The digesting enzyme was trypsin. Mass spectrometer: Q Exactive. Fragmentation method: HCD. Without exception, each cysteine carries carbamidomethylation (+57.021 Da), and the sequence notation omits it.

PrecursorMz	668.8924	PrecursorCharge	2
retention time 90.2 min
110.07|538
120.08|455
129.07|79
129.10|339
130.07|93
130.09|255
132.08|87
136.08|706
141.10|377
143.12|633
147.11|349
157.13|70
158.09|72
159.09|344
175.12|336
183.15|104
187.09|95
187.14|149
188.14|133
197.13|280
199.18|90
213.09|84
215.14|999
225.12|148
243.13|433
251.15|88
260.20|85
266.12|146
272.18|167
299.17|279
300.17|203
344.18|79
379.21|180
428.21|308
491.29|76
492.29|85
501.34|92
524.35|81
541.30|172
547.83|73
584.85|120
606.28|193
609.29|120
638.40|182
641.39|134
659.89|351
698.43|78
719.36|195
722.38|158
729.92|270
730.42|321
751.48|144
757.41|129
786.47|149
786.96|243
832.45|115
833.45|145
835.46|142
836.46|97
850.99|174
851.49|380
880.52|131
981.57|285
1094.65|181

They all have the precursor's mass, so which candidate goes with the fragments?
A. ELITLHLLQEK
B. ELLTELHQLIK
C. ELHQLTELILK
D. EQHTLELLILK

Answer: B, ELLTELHQLIK. Matched b and y ion counts: 7 for A, 12 for B, 6 for C and 3 for D.

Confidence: firm, 99%
Labelled peaks:
y1 +K	147.11
y2 +I	260.20
y4 +QL	501.34
y5 +H	638.40
y6 +L	751.48
y7 +E	880.52
y8 +T	981.57
y8^2+	491.29
y9 +L	1094.65
y9^2+	547.83
b2 +EL	243.13
b7	836.46
y1-H2O	129.10
y1-NH3	130.09
b2-H2O	225.12
a2	215.14
p-H2O^2+	659.89
internal-LHQ	379.21
internal-LHQL	492.29
immonium H	110.07